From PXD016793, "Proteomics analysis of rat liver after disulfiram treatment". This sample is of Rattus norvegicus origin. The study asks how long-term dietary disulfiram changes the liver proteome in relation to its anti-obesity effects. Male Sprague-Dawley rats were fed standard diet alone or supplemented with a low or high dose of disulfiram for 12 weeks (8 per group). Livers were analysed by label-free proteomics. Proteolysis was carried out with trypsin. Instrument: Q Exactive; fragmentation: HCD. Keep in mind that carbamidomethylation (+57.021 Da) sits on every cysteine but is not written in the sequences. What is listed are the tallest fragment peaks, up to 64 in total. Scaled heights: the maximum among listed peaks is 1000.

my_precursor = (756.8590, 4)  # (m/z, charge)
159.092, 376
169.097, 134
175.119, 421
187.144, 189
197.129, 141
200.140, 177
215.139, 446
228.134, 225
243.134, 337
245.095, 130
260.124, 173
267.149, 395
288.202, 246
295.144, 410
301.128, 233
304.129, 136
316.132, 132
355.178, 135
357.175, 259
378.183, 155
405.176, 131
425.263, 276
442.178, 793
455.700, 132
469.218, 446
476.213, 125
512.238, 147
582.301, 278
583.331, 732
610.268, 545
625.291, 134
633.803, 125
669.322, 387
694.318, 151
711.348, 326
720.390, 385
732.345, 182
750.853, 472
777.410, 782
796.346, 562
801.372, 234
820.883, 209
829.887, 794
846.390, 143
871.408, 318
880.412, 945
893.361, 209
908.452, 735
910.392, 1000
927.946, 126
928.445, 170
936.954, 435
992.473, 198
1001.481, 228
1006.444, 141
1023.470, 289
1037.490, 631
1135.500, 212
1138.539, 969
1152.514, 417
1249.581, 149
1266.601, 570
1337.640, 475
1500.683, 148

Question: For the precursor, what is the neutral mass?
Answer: Computed: 3023.407 Da. Method: (m/z − 1.00728) × 4.

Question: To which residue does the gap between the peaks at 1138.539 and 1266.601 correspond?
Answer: Gap of 128.062 observed, consistent with residue mass 128.059 for glutamine (Q).

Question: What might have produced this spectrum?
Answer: FFM(ox)PAWNLEITGTYAQTEMGHGTHLR [0.99]

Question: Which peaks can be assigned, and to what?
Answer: b7+ at 910.392 | y10+ at 1138.539 | y16++ at 880.412 | y15++ at 829.887 | b3+ at 442.178 | y7+ at 777.410 | y8+ at 908.452 | y5+ at 583.331 | y9+ at 1037.490 | y11+ at 1266.601 | b6+ at 796.346 | b5+ at 610.268 | y12+ at 1337.640 | y13++ at 750.853 | IT internal at 215.139 | PAWN internal at 469.218 | y17++ at 936.954 | y1+ at 175.119 | b9+ at 1152.514 | b2+ at 295.144 | a2+ at 267.149 | y12++ at 669.322 | y6+ at 720.390 | immonium W at 159.092 | LE internal at 243.134 | PAWNLE internal at 711.348 | y16-H2O++ at 871.408 | b8+ at 1023.470 | PAWNL internal at 582.301 | y3+ at 425.263 | NLE internal at 357.175 | y2+ at 288.202 | y14++ at 801.372 | WN internal at 301.128 | y18++ at 1001.481 | NL internal at 228.134 | b9-NH3+ at 1135.500 | y15-H2O++ at 820.883 | b7-NH3+ at 893.361 | y18-H2O++ at 992.473 | IT-CO internal at 187.144 | b6-CH4SO+ at 732.345 | NL-CO internal at 200.140 | TGT internal at 260.124 | y17-NH3++ at 928.445 | b3-CH4SO+ at 378.183 | y11-NH3+ at 1249.581 | b7-CH4SO+ at 846.390 | IT-H2O internal at 197.129 | b8-NH3+ at 1006.444 | PAW internal at 355.178 | PA internal at 169.097 | y11-NH3++ at 625.291 | M(ox)PA internal at 316.132 | M(ox)P internal at 245.095 | y17-H2O++ at 927.946 | y11++ at 633.803

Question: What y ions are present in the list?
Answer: y1, y2, y3, y5, y6, y7, y8, y9, y10, y11, y12, y13, y14, y15, y16, y17 and y18.

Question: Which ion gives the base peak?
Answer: What appears at m/z 910.392 is b7+, namely the first 7 residues (FFMPAWN), charge 1+.

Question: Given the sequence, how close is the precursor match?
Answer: The error is +0.4 ppm relative to the theoretical m/z of 756.8587.

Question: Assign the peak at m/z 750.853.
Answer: The ion observed at m/z 750.853 is y13++. It represents the last 13 residues (YAQTEMGHGTHLR), charge 2+.